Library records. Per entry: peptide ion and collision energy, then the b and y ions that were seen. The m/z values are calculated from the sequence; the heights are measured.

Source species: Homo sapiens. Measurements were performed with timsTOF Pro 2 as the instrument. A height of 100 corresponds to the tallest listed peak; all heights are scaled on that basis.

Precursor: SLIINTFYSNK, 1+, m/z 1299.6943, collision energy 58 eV
[314.207, 39.70] (b3+)
[427.292, 32.35] (b4+)
[511.251, 85.30] (y4+)
[541.334, 41.19] (b5+)
[642.382, 54.39] (b6+)
[658.320, 61.77] (y5+)
[759.367, 83.84] (y6+)
[789.451, 86.77] (b7+)
[873.410, 82.37] (y7+)
[952.514, 80.86] (b8+)
[986.494, 82.37] (y8+)
[1039.546, 54.39] (b9+)
[1099.578, 95.61] (y9+)
[1153.589, 100.00] (b10+)

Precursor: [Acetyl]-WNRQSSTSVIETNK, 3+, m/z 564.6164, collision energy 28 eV
[261.156, 55.57] (y2+)
[362.203, 93.31] (y3+)
[395.719, 77.78] (y7++)
[451.709, 57.76] (b7++)
[491.246, 32.59] (y4+)
[665.823, 54.83] (b11++)
[675.355, 47.41] (y12++)
[716.347, 64.45] (b12++)
[773.368, 34.08] (b13++)
[790.430, 18.52] (y7+)
[801.364, 39.99] (b6+)
[902.411, 100.00] (b7+)
[978.510, 34.81] (y9+)

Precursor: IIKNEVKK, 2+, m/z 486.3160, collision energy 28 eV
[275.208, 11.65] (y2+)
[374.276, 10.04] (y3+)
[469.313, 6.02] (b4+)
[503.319, 10.44] (y4+)
[598.356, 10.04] (b5+)
[617.362, 17.68] (y5+)
[697.424, 20.28] (b6+)
[745.457, 100.00] (y6+)
[825.519, 8.44] (b7+)
[858.541, 31.93] (y7+)

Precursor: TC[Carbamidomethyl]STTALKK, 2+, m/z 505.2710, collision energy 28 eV
[349.118, 47.58] (b3+)
[388.292, 45.63] (y3+)
[459.329, 90.28] (y4+)
[560.377, 36.89] (y5+)
[622.250, 52.44] (b6+)
[661.424, 100.00] (y6+)
[748.456, 78.66] (y7+)
[908.487, 28.15] (y8+)

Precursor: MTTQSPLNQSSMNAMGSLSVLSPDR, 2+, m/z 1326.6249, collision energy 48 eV
[387.199, 100.00] (y3+)
[462.202, 45.58] (b4+)
[474.231, 59.47] (y4+)
[549.234, 83.54] (b5+)
[587.315, 34.18] (y5+)
[686.383, 70.90] (y6+)
[773.415, 77.20] (y7+)
[973.531, 44.31] (y9+)
[1001.472, 35.45] (b9+)
[1030.553, 37.96] (y10+)
[1088.504, 83.54] (b10+)
[1161.593, 50.63] (y11+)
[1232.630, 40.50] (y12+)
[1306.577, 16.46] (b12+)
[1346.673, 16.46] (y13+)
[1491.657, 30.37] (b14+)

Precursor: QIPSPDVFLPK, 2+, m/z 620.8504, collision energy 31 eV
[242.150, 16.11] (b2+)
[244.166, 15.55] (y2+)
[357.250, 14.44] (y3+)
[504.318, 21.39] (y4+)
[603.386, 12.78] (y5+)
[718.413, 12.22] (y6+)
[737.383, 27.22] (b7+)
[815.466, 46.39] (y7+)
[902.498, 20.00] (y8+)
[999.551, 100.00] (y9+)
[1112.635, 8.89] (y10+)

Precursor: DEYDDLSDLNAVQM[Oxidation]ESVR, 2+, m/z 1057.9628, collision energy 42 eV
[361.219, 43.19] (y3+)
[490.262, 39.40] (y4+)
[637.297, 19.70] (y5+)
[638.194, 28.03] (b5+)
[751.278, 38.65] (b6+)
[765.356, 100.00] (y6+)
[838.310, 43.95] (b7+)
[864.424, 28.03] (y7+)
[935.461, 18.95] (y8+)
[953.337, 34.08] (b8+)
[1049.504, 37.11] (y9+)
[1066.421, 20.46] (b9+)
[1162.589, 31.81] (y10+)
[1180.464, 52.29] (b10+)
[1251.501, 28.78] (b11+)
[1277.615, 30.30] (y11+)
[1350.570, 34.08] (b12+)
[1364.647, 48.49] (y12+)

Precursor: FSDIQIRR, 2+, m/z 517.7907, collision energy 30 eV
[331.220, 54.79] (y2+)
[350.135, 100.00] (b3+)
[444.304, 57.13] (y3+)
[463.219, 45.24] (b4+)
[572.363, 46.83] (y4+)
[591.277, 10.31] (b5+)
[800.474, 26.98] (y6+)
[860.462, 38.09] (b7+)
[887.506, 26.20] (y7+)

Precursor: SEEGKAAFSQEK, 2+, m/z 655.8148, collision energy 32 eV
[403.146, 100.00] (b4+)
[602.278, 55.37] (b6+)
[638.314, 46.14] (y5+)
[673.315, 47.68] (b7+)
[709.352, 84.62] (y6+)
[780.389, 32.30] (y7+)
[820.384, 75.39] (b8+)
[907.416, 73.83] (b9+)
[908.484, 100.00] (y8+)
[965.505, 43.07] (y9+)
[1094.548, 33.84] (y10+)
[1164.517, 30.76] (b11+)